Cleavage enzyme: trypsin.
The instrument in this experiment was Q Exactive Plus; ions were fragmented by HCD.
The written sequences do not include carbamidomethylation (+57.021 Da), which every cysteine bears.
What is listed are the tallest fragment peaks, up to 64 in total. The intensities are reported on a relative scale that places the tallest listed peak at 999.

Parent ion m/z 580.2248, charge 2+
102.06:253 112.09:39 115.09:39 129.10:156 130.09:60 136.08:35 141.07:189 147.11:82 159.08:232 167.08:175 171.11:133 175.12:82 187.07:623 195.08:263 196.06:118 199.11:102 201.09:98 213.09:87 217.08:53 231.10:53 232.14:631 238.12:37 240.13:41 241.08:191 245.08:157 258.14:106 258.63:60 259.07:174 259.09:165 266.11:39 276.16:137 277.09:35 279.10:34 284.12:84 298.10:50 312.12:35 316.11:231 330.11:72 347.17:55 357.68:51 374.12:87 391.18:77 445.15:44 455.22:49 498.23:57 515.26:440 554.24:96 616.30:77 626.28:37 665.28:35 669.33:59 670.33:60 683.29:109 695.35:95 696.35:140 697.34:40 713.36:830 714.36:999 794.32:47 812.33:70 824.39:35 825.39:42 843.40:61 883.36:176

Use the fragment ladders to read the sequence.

Precursor (2+) at m/z 580.2248: neutral mass 1158.435 Da.

y ladder as read from the C-terminus, with water plus a proton (19.018) as the base:
y1 147.11: +128.09 = K
y2 276.16: +129.05 = E
y3 391.18: +115.02 = D
y4 554.24: +163.06 = Y
y5 683.29: +129.05 = E
y6 812.33: +129.04 = E
y7 883.36: +71.03 = A
Last y -> MH+ (whole peptide): 276.08 = a gap, perhaps E + M(+15.99)

Sequence with mass gaps: {276.08}AEEYDEK.

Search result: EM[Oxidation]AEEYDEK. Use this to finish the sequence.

Gap 276.08 -> EM[Oxidation] (276.078)
Total: 1158.439 Da calculated, 1158.435 Da from the precursor.

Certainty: 0.99
Ions assigned: a1+ (102.06) | y1-H2O+ (129.10) | y1-NH3+ (130.09) | Imm-Y (136.08) | y1+ (147.11) | b2-CH4SO+ (213.09) | y2-H2O+ (258.14) | b2-H2O+ (259.07) | y2+ (276.16) | b2+ (277.09) | b3-CH4SO+ (284.12) | y3+ (391.18) | y4+ (554.24) | y5-H2O+ (665.28) | y5+ (683.29) | y6-H2O+ (794.32) | y6+ (812.33) | y7+ (883.36)
Likely also present: ADEEPTPADGR (2+, m/z 579.26): y1+ (175.12) | b2+ (187.07) | y2+ (232.14) | b3+ (316.11) | y3+ (347.17) | b4+ (445.15) | y5+ (515.26) | y6+ (616.30) | y7+ (713.36)